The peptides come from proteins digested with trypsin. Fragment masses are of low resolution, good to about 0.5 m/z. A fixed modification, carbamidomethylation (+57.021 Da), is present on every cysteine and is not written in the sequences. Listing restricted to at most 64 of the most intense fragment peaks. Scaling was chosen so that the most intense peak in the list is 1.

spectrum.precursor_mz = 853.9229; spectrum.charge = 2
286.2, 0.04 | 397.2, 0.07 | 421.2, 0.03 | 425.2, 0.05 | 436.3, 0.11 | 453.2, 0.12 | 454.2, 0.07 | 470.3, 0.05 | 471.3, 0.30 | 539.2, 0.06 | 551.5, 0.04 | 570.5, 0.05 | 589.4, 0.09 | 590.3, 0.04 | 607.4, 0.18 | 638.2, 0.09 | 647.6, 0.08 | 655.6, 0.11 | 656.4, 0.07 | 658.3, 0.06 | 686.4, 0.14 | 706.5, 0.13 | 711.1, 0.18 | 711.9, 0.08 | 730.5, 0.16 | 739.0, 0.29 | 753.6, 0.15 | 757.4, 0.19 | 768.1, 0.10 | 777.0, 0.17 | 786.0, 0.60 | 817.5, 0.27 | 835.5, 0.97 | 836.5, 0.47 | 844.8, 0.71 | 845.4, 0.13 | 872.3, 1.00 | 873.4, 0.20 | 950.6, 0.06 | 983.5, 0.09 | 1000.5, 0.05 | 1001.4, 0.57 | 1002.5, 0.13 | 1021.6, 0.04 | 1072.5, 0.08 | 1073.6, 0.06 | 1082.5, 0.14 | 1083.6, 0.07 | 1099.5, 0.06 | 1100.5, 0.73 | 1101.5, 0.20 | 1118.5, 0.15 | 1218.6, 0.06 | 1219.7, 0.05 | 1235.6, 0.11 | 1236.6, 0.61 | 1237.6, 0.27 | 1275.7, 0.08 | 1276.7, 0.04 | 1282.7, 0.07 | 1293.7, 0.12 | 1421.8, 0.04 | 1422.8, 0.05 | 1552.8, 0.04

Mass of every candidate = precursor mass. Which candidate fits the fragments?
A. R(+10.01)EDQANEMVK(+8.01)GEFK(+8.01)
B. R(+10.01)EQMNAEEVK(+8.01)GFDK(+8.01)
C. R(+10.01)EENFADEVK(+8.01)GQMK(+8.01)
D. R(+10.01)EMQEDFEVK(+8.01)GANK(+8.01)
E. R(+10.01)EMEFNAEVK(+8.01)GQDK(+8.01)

C - R(+10.01)EENFADEVK(+8.01)GQMK(+8.01).

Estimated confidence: 0.99
Annotation:
* 286.2 = y(2)
* 425.2 = b(3)
* 453.2 = y(4)-H2O
* 471.3 = y(4)
* 539.2 = b(4)
* 589.4 = y(5)-H2O
* 607.4 = y(5)
* 658.3 = a(5)
* 686.4 = b(5)
* 706.5 = y(6)
* 757.4 = b(6)
* 777.0 = b(13)++
* 817.5 = y(7)-H2O
* 835.5 = y(7)
* 836.5 = y(7) isotope
* 844.8 = p-H2O++
* 872.3 = b(7)
* 873.4 = b(7) isotope
* 950.6 = y(8)
* 983.5 = b(8)-H2O
* 1001.4 = b(8)
* 1002.5 = b(8) isotope
* 1021.6 = y(9)
* 1072.5 = a(9)
* 1082.5 = b(9)-H2O
* 1100.5 = b(9)
* 1101.5 = b(9) isotope
* 1218.6 = b(10)-H2O
* 1236.6 = b(10)
* 1237.6 = b(10) isotope
* 1275.7 = b(11)-H2O
* 1282.7 = y(11)
* 1293.7 = b(11)
* 1421.8 = b(12)
* 1422.8 = b(12) isotope
* 1552.8 = b(13)